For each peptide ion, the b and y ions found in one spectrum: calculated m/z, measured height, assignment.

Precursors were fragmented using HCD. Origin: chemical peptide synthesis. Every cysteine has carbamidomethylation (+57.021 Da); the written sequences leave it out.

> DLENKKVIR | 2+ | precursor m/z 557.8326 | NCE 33
[175.119,78] "y1"
[229.118,58] "b2"
[288.203,25] "y2"
[358.161,17] "b3"
[379.256,38] "y6^2"
[387.271,53] "y3"
[443.777,55] "y7^2"
[500.319,63] "y8^2"
[515.366,100] "y4"
[643.461,45] "y5"
[728.394,5] "b6"
[757.504,88] "y6"
[827.462,8] "b7"
[886.547,82] "y7"
[940.546,7] "b8"

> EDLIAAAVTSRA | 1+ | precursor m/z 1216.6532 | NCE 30
[246.156,3] "y2"
[333.188,3] "y3"
[358.161,6] "b3"
[434.236,4] "y4"
[533.304,4] "y5"
[542.282,4] "b5"
[604.341,5] "y6"
[613.319,9] "b6"
[675.378,3] "y7"
[684.356,12] "b7"
[746.416,6] "y8"
[783.425,7] "b8"
[859.500,100] "y9"
[884.472,3] "b9"
[1127.605,14] "b11"

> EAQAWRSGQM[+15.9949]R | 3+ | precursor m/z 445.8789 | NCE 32
[175.119,18] "y1"
[201.087,3] "b2"
[329.146,3] "b3"
[375.687,38] "y6^2"
[450.213,4] "y3"
[468.727,71] "y7^2"
[504.246,100] "y8^2"
[507.234,6] "y4"
[568.275,31] "y9^2"
[594.266,12] "y5"
[603.793,8] "y10^2"